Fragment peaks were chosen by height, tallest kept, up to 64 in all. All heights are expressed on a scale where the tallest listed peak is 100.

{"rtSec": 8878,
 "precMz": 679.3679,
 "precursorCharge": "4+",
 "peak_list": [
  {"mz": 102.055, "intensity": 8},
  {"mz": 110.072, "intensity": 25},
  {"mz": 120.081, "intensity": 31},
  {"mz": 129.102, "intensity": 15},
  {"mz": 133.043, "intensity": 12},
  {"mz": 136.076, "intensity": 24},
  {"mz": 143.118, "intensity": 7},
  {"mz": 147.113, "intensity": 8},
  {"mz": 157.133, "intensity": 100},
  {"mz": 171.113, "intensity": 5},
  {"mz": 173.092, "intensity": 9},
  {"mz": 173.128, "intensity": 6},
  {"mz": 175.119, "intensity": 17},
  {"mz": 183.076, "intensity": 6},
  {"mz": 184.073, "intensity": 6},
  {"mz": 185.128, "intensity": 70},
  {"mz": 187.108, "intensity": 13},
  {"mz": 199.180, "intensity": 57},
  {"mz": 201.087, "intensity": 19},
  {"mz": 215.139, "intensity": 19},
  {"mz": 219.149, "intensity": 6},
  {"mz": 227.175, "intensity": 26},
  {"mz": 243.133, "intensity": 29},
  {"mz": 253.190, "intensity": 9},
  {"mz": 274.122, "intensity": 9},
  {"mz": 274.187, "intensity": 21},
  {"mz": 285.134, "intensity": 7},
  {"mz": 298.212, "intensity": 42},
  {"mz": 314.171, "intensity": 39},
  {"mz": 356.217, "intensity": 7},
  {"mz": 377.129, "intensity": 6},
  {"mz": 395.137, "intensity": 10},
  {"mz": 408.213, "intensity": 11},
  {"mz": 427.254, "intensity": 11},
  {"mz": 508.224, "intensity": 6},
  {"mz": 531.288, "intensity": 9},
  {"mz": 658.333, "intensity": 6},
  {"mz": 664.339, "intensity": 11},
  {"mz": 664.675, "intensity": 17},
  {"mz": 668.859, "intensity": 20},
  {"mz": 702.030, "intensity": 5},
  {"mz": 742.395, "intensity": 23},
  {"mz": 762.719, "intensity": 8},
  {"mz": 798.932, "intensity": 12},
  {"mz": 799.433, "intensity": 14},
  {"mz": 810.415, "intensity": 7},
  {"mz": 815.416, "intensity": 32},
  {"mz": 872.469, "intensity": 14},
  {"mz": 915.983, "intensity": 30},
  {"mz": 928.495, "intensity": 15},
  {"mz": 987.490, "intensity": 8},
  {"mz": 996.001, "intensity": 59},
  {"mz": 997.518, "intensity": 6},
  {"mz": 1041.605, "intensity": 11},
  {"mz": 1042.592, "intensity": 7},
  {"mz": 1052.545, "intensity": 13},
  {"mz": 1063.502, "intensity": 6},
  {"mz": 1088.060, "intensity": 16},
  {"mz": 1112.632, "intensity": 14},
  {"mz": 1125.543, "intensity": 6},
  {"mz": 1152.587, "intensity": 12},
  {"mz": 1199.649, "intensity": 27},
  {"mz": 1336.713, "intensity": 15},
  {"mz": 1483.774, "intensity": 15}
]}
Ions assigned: y1 (175.119), y2 (274.187), y4 (531.288), y6 (815.416), y6^2 (408.213), y7 (928.495), y9 (1112.632), y10 (1199.649), y11 (1336.713), y11^2 (668.859), y12 (1483.774), y12^2 (742.395), y13^2 (798.932), y14^2 (872.469), y15^2 (915.983), y16^2 (996.001), y16^3 (664.339), y17^2 (1052.545), y17^3 (702.030), y18^2 (1088.060), y19^2 (1152.587), b2 (185.128), b3 (298.212), y16-17^2 (987.490), a2 (157.133), internal EA-28 (173.092), internal EA-18 (183.076), internal II-28 (199.180), internal EA (201.087), internal IE-28 (215.139), internal II (227.175), internal IE (243.133), internal IC[Carbamidomethyl] (274.122), internal FH (285.134), internal IEA (314.171), internal IIE (356.217), internal C[Carbamidomethyl]SF-18 (377.129), internal C[Carbamidomethyl]SF (395.137), internal IIEA (427.254), internal IC[Carbamidomethyl]SF (508.224), imm(E) (102.055), imm(H) (110.072), imm(F) (120.081), imm(C(cam)) (133.043), y16^3 M+1 (664.675), y13^2 M+1 (799.433)
Candidate sequences:
  AIIIEAIC[Carbamidomethyl]SFIFHSALLHFQEVR (firm, 99%)
Precursor error: +0.4 ppm; Bond coverage: 18 of 22; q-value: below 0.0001; Precursor neutral mass: 2713.442 Da

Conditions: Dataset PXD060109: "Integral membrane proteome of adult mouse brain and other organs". In terms of species, the sample is from Mus musculus. Sample details: genotype: wild type; material: intestine; extract: integral membrane fraction (carbonate-extracted); time: adult. The digestion used trypsin.